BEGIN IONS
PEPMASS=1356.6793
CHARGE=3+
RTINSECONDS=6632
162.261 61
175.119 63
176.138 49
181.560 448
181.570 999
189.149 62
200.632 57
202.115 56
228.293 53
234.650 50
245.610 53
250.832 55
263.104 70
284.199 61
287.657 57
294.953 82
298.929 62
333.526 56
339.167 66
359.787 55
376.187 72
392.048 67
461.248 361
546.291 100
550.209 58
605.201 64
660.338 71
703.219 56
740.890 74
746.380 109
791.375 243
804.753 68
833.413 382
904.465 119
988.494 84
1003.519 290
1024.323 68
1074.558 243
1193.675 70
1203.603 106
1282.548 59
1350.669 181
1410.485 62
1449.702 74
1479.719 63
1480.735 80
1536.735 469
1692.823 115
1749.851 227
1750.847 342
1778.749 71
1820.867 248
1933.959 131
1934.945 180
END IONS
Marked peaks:
mz,ion
175.119,y1 +R
461.248,y4 +GQT
746.380,y6 +K(ac)D
833.413,y7 +S
1003.519,y9 +GI
1074.558,y10 +A
1203.603,y11 +E
1350.669,y12 +F
1479.719,y13 +E
1536.735,y14 +G
1692.823,y16 +GV
1749.851,y17 +G
1820.867,y18 +A
1933.959,y19 +I
263.104,b2 +DF
376.187,b3 +I
546.291,b4 +K(ac)
660.338,b5 +N
791.375,b6 +M
904.465,b7 +I
1449.702,b13
988.494,b8-NH3
1778.749,b16-NH3
284.199,internal IK(ac)
1750.847,y17 M+1
Top hit: DFIK(ac)NMITGTSQADC(cam)AILIIAGGVGEFEAGISK(ac)DGQTR (90%)
Elemental formula: C175H283N47O60S2 | Calculated monoisotopic mass: 4066.9980 Da | Bond coverage: 21 of 37 | Source protein: Elongation factor 1-alpha (TEF1, P02994) | Organism: Saccharomyces cerevisiae | Measured neutral mass: 4067.016 Da

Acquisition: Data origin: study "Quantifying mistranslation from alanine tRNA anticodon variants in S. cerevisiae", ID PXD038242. The analysed material came from Saccharomyces cerevisiae. Experimental condition: material: cells; medium: medium lacking leucine and uracil. Digestion protease: trypsin. MS2 spectra: HCD, acquired on Orbitrap Eclipse.